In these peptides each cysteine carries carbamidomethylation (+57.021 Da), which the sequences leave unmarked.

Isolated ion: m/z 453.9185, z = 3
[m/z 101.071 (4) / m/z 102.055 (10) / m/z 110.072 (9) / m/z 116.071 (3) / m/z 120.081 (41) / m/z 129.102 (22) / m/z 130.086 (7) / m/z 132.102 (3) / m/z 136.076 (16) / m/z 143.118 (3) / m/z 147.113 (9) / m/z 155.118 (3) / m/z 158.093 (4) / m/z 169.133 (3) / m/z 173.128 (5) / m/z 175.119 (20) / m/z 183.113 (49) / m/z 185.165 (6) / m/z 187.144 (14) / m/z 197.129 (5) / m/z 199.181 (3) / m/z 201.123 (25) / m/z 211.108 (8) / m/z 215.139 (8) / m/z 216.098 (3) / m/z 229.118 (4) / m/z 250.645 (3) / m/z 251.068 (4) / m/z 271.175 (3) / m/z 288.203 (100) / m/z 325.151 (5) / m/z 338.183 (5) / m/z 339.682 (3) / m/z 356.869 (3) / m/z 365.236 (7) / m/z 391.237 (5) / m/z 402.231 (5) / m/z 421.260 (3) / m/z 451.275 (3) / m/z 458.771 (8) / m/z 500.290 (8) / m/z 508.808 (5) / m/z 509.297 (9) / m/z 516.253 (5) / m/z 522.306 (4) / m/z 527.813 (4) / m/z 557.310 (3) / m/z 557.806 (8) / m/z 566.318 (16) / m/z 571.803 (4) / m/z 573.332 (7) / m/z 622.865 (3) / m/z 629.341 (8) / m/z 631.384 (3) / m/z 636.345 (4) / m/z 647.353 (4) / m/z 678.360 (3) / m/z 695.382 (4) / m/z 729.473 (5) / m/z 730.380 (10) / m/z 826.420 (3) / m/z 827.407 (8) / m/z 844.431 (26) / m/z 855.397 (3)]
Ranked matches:
- EVNTLRFPDIR (prob. 0.99)
Modified residues: none
Chemical formula: C60H98N18O18
Precursor error: +2.2 ppm
Share of listed intensity explained: 56%
Cleavages seen: 8 of 10
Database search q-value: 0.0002
Observed mass: 1358.734 Da
Fragment assignments:
- 175.12: y1
- 288.20: y2
- 500.29: y4
- 250.65: y4(2+)
- 647.35: y5
- 402.23: y6(2+)
- 458.77: y7(2+)
- 509.30: y8(2+)
- 566.32: y9(2+)
- 229.12: b2
- 158.09: y1-NH3
- 271.18: y2-NH3
- 629.34: y5-H2O
- 557.31: y9-H2O(2+)
- 557.81: y9-NH3(2+)
- 211.11: b2-H2O
- 325.15: b3-H2O
- 695.38: b6-H2O
- 102.06: a1
- 201.12: a2
- 187.14: int(TL-CO)
- 197.13: int(TL-H2O)
- 215.14: int(TL)
- 216.10: int(NT)
- 516.25: int(RFPD)
- 120.08: imm. F

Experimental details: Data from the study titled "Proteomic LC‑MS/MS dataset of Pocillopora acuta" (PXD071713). This sample is of Pocillopora acuta origin. Experimental condition: material: whole larvae (pool of 10); time: planula larva. Proteolysis: trypsin. Acquisition details: instrument Q Exactive HF, fragmentation HCD.